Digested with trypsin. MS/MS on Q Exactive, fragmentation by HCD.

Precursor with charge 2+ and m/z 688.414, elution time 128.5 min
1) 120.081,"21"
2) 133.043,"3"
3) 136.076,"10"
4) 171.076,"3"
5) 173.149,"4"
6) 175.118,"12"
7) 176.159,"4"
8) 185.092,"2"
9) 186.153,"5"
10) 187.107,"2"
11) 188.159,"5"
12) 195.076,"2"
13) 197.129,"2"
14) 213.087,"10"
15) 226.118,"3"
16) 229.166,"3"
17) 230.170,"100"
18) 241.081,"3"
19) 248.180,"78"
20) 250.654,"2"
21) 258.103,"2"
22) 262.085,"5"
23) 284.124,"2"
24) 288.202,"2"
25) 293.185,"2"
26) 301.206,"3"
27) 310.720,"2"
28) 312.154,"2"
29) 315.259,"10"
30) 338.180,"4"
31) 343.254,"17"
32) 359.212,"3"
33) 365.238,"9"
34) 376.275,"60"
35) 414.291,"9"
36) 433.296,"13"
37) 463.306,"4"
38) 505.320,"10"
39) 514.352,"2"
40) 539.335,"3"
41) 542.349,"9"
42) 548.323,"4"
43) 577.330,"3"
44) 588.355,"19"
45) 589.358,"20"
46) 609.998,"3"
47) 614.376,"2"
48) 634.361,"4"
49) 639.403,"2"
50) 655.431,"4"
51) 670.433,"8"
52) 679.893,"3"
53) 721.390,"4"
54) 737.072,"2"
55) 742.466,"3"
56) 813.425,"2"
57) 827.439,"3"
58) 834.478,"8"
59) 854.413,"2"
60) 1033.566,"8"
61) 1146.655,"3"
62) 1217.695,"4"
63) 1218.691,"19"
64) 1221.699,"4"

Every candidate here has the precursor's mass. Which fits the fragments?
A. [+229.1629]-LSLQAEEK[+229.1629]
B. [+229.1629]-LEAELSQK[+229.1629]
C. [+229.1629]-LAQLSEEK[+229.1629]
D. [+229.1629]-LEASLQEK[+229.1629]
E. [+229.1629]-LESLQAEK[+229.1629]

Candidate C. Matched ions (b and y): 6 for A, 3 for B, 11 for C, 4 for D and 4 for E.

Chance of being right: 0.99
Matched peaks: {"230.170": "cleaved tag", "315.259": "a1", "343.254": "b1", "376.275": "y1", "414.291": "b2", "505.320": "y2", "514.352": "a3", "542.349": "b3", "634.361": "y3", "655.431": "b4", "679.893": "p-NH3^2", "721.390": "y4", "742.466": "b5", "834.478": "y5", "1033.566": "y7"}